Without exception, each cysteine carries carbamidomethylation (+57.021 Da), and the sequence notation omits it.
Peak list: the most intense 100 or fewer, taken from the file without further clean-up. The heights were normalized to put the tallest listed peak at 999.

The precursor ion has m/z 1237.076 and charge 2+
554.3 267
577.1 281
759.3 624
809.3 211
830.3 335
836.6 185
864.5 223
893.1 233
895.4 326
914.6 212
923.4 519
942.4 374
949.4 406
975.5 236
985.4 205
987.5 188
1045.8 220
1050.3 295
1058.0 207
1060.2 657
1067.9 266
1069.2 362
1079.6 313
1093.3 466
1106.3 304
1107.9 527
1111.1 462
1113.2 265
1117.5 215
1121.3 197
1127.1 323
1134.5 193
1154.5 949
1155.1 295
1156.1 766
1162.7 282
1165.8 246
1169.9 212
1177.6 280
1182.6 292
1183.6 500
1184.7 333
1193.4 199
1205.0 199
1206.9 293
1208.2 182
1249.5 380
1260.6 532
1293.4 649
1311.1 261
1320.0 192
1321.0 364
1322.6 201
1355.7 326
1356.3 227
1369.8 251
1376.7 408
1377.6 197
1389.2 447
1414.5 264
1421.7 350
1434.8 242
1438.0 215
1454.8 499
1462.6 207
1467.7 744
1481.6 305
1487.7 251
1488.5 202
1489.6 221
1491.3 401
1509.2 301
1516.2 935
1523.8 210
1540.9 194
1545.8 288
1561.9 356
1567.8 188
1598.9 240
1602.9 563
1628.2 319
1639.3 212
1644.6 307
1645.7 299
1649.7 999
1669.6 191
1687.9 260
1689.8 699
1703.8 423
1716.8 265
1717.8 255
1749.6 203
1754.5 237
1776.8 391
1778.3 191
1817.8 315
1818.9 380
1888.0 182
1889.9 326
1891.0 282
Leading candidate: LNEVEAGLSALEAAM(ox)EAGFEDYK
ID confidence: 0.90
Mods: oxidation on M15
Molecular formula: C107H165N25O40S
From protein: Tetratricopeptide repeat protein (KP509_01G049500, A0A8T2VL00)
Organism: Ceratopteris richardii
Explained peaks:
  554.3 y(4)
  809.3 b(8)-NH3
  895.4 b(9)-H2O
  1079.6 b(11)-H2O
  1376.7 y(12)
  1377.6 y(12) iso1
  1489.6 y(13)
  1644.6 b(16)
  1645.7 b(16) iso1
  1817.8 y(17)
  1818.9 y(17) iso1

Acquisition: This one is from Ceratopteris richardii. Sample details: run type: fraction series; material: frond extract; extract: native extract, size exclusion chromatography. Protease for the digest: trypsin. Mass spectrometer used: Orbitrap Fusion. MS2 resolution: low (0.5 m/z tolerance).